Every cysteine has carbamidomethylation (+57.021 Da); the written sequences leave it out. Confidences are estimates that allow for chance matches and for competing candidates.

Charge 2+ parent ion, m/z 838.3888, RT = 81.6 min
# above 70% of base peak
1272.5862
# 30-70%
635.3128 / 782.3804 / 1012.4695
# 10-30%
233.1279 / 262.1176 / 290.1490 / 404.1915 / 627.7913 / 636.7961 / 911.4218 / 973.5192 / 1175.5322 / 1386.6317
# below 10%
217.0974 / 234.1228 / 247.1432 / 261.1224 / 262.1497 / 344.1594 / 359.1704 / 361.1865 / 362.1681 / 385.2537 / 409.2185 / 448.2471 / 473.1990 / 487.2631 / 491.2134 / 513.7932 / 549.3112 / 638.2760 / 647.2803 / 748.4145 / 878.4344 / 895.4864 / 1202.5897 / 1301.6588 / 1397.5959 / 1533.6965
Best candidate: (carb)-VFNPYTEFPEFSR
ID confidence: 0.99
Other contenders: none
Molecular formula: C79H106N18O23
Calculated mass: 1674.7678 Da
Mass error: -2.8 ppm
Matched intensity: 82%
Cleavages seen: 10 of 12
Protein: EF-hand domain-containing protein D1 (EFHD1, Q9BUP0)
Position in protein: 77-89
Order taken from the database: P9-E10, S12-R13
Peak labels: 262.15 (y2 +SR) | 409.22 (y3 +F) | 635.31 (y5 +PE) | 782.38 (y6 +F) | 911.42 (y7 +E) | 1012.47 (y8 +T) | 1175.53 (y9 +Y) | 1272.59 (y10 +P) | 636.80 (y10 2+) | 1386.63 (y11 +N) | 1533.70 (y12 +F) | 290.15 (b2 +(carb)-VF) | 404.19 (b3 +N) | 627.79 (y10-H2O 2+) | 647.28 (b5-NH3) | 1397.60 (b11-NH3) | 233.13 (internal-PY-CO) | 234.12 (internal-FN-CO) | 261.12 (internal-PY) | 262.12 (internal-FN) | 344.16 (internal-PYT-H2O) | 359.17 (internal-FNP) | 362.17 (internal-PYT) | 491.21 (internal-PYTE) | 638.28 (internal-PYTEF)

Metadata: This sample is of Homo sapiens origin. Recorded for this sample: strain: BT-474; material: cultured breast cancer cells; extract: full proteome, hydrophilic strong anion exchange fractionation; fraction: 19. Protease used: trypsin. The spectra were recorded with HCD fragmentation.